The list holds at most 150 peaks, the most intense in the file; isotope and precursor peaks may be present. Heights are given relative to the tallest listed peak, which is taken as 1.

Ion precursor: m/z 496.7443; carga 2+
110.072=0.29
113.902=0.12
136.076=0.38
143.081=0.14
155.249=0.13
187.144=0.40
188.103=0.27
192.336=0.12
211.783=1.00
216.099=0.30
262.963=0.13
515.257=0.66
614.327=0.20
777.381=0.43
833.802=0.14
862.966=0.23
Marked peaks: 136.076 imm(Y); 188.103 a2; 216.099 b2; 515.257 y4; 614.327 y5; 777.381 y6
Top hit: NTYVPNER
Posterior probability: 0.90
Other candidates: none in contention
PTMs: none
Bonds covered: 3 of 7
Precursor neutral mass: 991.474 Da
Residues whose order the peaks leave open: N1-T2, P5-R8

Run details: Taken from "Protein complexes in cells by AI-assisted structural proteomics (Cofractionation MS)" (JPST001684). Taxon: Bacillus subtilis subsp. subtilis str. 168. Sample conditions: strain: 168. enzyme=trypsin. Data acquired on Q Exactive.